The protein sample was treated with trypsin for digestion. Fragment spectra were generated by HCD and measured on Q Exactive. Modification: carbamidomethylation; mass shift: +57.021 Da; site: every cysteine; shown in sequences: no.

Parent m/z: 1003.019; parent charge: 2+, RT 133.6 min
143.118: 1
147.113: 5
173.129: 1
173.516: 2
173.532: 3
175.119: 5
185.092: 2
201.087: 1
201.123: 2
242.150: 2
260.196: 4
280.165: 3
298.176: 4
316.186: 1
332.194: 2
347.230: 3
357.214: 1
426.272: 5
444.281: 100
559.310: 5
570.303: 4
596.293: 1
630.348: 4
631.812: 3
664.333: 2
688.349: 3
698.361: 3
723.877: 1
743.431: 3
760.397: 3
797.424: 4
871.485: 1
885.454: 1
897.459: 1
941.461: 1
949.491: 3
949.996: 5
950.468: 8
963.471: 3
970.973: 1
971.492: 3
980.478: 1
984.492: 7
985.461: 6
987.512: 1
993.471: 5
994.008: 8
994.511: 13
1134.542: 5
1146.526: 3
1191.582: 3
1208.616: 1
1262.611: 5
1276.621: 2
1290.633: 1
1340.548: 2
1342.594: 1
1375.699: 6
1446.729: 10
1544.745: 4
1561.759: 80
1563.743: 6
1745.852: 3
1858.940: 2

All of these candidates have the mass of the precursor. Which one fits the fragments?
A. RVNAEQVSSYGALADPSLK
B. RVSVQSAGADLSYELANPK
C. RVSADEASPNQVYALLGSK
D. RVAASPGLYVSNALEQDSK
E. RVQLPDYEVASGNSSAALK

Option: A; peptide: RVNAEQVSSYGALADPSLK.

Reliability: high
Marked peaks: y1 = 147.113, int SL-28 = 173.129, int PS = 185.092, int AE = 201.087, int SL = 201.123, int GAL = 242.150, y2 = 260.196, int PSL-18 = 280.165, int PSL = 298.176, y3 = 347.230, y4-18 = 426.272, y4 = 444.281, y5 = 559.310, b5 = 570.303, b11^2 = 596.293, y6 = 630.348, b12^2 = 631.812, b13^2 = 688.349, b6 = 698.361, b14^2 = 723.877, y7 = 743.431, b7 = 797.424, y9 = 871.485, b9 = 971.492, precursor-18^2 = 994.008, precursor-17^2 = 994.511, b10 = 1134.542, b11 = 1191.582, y12 = 1208.616, b12 = 1262.611, b13 = 1375.699, b14 = 1446.729, b15-17 = 1544.745, b15 = 1561.759, b17 = 1745.852, b18 = 1858.940